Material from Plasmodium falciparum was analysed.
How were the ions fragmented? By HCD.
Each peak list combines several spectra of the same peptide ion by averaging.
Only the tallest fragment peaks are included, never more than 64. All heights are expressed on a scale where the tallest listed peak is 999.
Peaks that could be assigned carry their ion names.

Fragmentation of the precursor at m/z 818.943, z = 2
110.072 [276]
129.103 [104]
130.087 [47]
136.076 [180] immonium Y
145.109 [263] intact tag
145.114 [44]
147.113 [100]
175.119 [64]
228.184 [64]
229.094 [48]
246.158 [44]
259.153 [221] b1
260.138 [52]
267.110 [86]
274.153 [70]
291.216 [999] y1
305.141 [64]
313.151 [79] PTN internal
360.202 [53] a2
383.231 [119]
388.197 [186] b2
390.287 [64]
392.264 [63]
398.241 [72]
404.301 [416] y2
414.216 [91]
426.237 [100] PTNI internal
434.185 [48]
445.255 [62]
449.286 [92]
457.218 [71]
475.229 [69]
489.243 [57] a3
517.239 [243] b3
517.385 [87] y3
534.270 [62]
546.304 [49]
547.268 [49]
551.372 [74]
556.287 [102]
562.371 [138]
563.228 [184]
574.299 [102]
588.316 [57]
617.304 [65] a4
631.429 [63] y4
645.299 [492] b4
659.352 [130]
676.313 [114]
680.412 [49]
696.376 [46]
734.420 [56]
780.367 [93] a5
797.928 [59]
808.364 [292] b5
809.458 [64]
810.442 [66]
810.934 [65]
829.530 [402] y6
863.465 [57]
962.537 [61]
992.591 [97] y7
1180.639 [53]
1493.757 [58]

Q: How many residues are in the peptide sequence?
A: A total of 11 residues.

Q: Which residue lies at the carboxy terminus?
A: Lysine, symbol K.

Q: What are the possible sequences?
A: {"(itraq4)-NEEQYPTNIIK(itraq4)": 0.99}

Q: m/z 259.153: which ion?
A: Ion b1 is the peak at m/z 259.153: the first residue (N), charge 1+.